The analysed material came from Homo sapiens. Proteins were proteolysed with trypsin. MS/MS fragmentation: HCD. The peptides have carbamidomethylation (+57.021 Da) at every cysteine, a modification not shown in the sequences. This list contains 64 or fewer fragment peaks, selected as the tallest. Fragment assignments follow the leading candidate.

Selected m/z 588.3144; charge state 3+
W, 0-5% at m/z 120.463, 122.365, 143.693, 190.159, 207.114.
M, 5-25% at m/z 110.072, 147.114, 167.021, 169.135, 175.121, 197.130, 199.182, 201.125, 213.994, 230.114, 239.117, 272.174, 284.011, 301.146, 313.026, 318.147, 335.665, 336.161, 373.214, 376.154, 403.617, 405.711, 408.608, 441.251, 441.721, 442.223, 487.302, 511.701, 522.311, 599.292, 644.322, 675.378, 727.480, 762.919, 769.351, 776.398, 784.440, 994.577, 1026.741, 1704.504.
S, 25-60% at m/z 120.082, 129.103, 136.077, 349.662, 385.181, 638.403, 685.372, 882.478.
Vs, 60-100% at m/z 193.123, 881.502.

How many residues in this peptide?
Residue count: 15.

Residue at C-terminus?
Residue: arginine (R).

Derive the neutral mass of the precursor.
1761.921 Da = 3 × (m/z − 1.00728).

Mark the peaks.
175.121 = y1 +R, 522.311 = y4 +VFT, 685.372 = y5 +Y, 784.440 = y6 +V, 881.502 = y7 +P, 441.251 = y7²⁺, 994.577 = y8 +L, 762.919 = y13²⁺, 239.117 = b2 +TH, 349.662 = b6²⁺, 769.351 = b7 +A, 385.181 = b7²⁺, 441.721 = b8²⁺ +L, 169.135 = int(PV-CO), 197.130 = int(PV), 110.072 = immonium H, 120.082 = immonium F, 136.077 = immonium Y

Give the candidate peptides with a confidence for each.
THHANHALPVYVFTR
ID confidence: 99%
Other candidates: nothing close